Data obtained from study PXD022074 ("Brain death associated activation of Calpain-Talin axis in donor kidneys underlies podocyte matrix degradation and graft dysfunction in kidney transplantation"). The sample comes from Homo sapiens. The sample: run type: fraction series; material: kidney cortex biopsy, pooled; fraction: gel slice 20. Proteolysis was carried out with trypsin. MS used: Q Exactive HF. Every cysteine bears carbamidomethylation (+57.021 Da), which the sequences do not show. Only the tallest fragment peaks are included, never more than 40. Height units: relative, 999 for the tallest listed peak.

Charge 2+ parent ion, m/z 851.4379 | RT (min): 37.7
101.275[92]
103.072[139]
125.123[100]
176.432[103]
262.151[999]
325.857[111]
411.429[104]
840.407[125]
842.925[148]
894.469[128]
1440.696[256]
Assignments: y2 262.151 | y8 894.469 | b14 1440.696 | p-NH3++ 842.925
Suggested sequence: ATHGGRIDYIAGLDSR
Chance of being right: 60%
Observed mass: 1700.861 Da